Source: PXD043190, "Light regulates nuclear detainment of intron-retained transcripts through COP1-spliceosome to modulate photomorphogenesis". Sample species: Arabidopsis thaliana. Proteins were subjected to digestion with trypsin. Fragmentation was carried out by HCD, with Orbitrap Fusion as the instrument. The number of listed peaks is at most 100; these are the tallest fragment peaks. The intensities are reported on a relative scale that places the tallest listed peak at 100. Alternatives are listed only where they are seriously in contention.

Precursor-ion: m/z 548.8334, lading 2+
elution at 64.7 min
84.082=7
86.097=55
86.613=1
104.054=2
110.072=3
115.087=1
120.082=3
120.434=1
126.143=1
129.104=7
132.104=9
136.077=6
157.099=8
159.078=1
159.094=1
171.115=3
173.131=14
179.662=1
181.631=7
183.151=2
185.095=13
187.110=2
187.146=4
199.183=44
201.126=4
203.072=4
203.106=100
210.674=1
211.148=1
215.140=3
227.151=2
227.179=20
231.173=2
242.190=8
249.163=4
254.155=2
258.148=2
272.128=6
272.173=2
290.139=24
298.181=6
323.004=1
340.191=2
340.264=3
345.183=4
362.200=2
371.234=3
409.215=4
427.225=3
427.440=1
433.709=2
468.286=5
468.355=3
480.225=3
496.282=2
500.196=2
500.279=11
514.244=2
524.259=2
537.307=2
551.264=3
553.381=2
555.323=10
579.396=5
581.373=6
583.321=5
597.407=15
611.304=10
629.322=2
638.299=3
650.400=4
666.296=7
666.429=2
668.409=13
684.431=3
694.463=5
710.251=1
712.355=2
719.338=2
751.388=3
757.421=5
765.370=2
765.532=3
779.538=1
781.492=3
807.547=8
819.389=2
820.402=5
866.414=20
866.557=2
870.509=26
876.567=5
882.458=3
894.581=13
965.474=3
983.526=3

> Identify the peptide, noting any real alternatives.
LILKEPISPS
Confidence: very strong

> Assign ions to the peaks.
| m/z | ion |
|---|---|
| 84.082 | immonium K-NH3 |
| 86.097 | immonium L/I |
| 173.131 | internal-IS-CO |
| 183.151 | internal-PI-CO |
| 185.095 | y2-H2O+ |
| 199.183 | a2+ |
| 201.126 | internal-IS |
| 203.106 | y2+ |
| 211.148 | internal-PI |
| 227.179 | b2+ |
| 242.190 | internal-LK |
| 258.148 | internal-KE |
| 272.128 | y3-H2O+ |
| 290.139 | y3+ |
| 298.181 | internal-PIS |
| 340.191 | internal-EPI |
| 340.264 | b3+ |
| 371.234 | internal-LKE |
| 427.225 | internal-EPIS |
| 468.286 | internal-LKEP |
| 500.279 | y5+ |
| 579.396 | b5-H2O+ |
| 597.407 | b5+ |
| 629.322 | y6+ |
| 694.463 | b6+ |
| 757.421 | y7+ |
| 807.547 | b7+ |
| 870.509 | y8+ |
| 876.567 | b8-H2O+ |
| 894.581 | b8+ |